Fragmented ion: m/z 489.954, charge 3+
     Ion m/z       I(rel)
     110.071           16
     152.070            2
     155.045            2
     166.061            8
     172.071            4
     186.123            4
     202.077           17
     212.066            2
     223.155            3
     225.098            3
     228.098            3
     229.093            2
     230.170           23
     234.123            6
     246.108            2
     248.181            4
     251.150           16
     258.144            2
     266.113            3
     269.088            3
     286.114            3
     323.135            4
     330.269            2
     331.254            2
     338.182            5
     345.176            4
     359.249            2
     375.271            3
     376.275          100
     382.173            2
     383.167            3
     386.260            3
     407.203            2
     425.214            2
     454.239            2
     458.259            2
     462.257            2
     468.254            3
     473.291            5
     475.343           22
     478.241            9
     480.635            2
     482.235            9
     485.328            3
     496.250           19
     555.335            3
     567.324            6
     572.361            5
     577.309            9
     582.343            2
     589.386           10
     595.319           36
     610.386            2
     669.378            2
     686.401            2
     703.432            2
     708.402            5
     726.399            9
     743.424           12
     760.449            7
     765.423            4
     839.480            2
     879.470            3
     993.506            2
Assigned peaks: Imm-H 110.07, internal-GN 172.07, a2 223.16, internal-HS 225.10, internal-SSA-H2O 228.10, internal-NN 229.09, whole tag 230.17, internal-SSA 246.11, b2 251.15, internal-SAV 258.14, internal-GNN 286.11, b3 338.18, internal-SSAV 345.18, y1-NH3 359.25, y1 376.28, internal-HSSA 383.17, b4-H2O 407.20, b4 425.21, a5 468.25, y2 475.34, b5-H2O 478.24, b5 496.25, a6 567.32, y3-NH3 572.36, b6-H2O 577.31, y3 589.39, b6 595.32, y4-NH3 686.40, y4 703.43, b7 708.40, y5-NH3 743.42, y5 760.45, b8 765.42, b9 879.47, b10 993.51
Putative peptide: IHSSAVIGNNVK(+229.16)
Confidence in the match: secure
Modified residues: a TMT 6/10/11-plex tag on K12
Elemental formula: C61[13C]4H111N18[15N]O19
Calculated mass: 1466.8408 Da
Backbone bonds with an ion: 10 of 11
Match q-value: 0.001
Observed mass: 1466.840 Da

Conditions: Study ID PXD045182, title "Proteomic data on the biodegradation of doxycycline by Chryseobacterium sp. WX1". Organism of origin: Chryseobacterium sp. P567. The sample: strain: WX1; material: cells; time: 24 h; medium: doxycycline degradation medium. Digestion of the proteins employed trypsin. The measurements used Orbitrap Exploris 480 as the mass spectrometer and HCD for fragmentation.